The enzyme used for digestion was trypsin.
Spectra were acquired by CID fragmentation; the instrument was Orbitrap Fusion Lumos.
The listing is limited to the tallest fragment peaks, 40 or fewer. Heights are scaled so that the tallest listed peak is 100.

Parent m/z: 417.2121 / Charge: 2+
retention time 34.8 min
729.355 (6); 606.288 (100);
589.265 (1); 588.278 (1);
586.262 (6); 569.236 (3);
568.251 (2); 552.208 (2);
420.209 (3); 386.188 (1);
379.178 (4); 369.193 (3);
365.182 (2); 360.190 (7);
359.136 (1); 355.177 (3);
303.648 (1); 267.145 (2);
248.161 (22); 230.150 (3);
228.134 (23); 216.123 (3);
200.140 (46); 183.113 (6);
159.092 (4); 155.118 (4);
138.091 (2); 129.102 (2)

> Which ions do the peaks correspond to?
y2 (248.161) | y4 (420.209) | y5 (606.288) | y5++ (303.648) | y6++ (360.190) | b2 (228.134) | b5 (586.262) | y1-H2O (129.102) | y2-H2O (230.150) | y5-H2O (588.278) | y5-NH3 (589.265) | b5-H2O (568.251) | b5-NH3 (569.236) | a2 (200.140) | internal-WGD (359.136) | imm(W) (159.092)

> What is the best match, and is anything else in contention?
NLWGDTK, 95%

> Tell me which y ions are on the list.
y2, y4, y5 and y6.